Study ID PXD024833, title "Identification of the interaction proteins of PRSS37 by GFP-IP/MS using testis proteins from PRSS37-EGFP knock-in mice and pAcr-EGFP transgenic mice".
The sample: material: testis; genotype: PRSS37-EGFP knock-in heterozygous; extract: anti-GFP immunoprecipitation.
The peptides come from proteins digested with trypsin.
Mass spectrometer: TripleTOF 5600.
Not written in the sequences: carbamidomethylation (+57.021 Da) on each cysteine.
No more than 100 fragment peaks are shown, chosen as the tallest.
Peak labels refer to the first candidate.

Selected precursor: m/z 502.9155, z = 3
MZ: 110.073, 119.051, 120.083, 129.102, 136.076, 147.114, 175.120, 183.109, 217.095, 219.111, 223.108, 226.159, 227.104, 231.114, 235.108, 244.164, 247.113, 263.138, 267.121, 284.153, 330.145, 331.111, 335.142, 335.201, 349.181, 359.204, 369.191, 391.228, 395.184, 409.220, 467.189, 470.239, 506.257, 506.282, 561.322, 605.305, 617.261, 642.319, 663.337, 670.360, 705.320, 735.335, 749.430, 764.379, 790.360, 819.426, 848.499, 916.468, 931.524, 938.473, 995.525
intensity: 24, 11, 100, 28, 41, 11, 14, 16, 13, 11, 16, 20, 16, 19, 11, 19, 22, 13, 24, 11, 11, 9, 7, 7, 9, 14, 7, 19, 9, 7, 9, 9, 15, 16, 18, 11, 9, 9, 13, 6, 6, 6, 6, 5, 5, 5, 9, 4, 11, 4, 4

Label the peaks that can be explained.
147.11 → y(1)
244.16 → y(2)
391.23 → y(3)
749.43 → y(6)
848.50 → y(7)
995.53 → y(8)
129.10 → y(1)-H2O
931.52 → y(8)-CH4SO
120.08 → imm(F)
136.08 → imm(Y)

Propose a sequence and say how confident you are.
* FNSYM(ox)VTEKFPK (98%)

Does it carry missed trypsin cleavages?
Yes, 1: after K9.

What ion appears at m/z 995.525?
The ion observed at m/z 995.525 is y(8). It represents the last 8 residues (MVTEKFPK), charge 1+.